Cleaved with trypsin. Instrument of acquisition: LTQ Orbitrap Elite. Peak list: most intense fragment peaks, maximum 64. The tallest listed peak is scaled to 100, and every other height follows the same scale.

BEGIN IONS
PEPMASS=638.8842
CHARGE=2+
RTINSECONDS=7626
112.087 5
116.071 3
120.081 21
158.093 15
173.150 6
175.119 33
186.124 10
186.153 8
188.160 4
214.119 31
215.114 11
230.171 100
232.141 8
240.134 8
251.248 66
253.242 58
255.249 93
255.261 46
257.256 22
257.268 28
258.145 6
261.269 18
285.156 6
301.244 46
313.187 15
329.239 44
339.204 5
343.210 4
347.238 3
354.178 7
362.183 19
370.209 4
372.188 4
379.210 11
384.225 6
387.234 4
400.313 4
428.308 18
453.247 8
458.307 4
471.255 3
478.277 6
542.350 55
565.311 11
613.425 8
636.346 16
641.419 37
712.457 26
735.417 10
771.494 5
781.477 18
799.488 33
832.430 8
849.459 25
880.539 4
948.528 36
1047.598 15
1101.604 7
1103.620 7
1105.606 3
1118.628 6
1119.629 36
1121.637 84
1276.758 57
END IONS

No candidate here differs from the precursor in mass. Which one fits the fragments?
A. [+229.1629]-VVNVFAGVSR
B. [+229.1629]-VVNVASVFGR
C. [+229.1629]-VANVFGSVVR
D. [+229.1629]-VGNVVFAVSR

[+229.1629]-VVNVASVFGR (B).

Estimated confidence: 99%
Marked peaks: 230.171 [intact tag]; 1276.758 [precursor+]; 542.350 [b3+]; 301.244 [a1+]; 329.239 [b1+]; 641.419 [b4+]; 948.528 [y9+]; 175.119 [y1+]; 799.488 [b6+]; 712.457 [b5+]; 849.459 [y8+]; 120.081 [imm F]; 362.183 [y3-NH3+]; 428.308 [b2+]; 781.477 [b6-H2O+]; 636.346 [y6+]; 158.093 [y1-NH3+]; 313.187 [int. VNV]; 215.114 [y2-NH3+]; 379.210 [y3+]; 565.311 [y5+]; 735.417 [y7+]; 232.141 [y2+]; 613.425 [a4+]; 240.134 [int. VAS-H2O]; 832.430 [y8-NH3+]; 384.225 [int. VNVA]; 285.156 [int. NVA]; 478.277 [y4+]; 258.145 [int. VAS]; 112.087 [imm R-NH3]; 771.494 [a6+]; 372.188 [int. NVAS]; 400.313 [a2+]; 880.539 [b7-H2O+]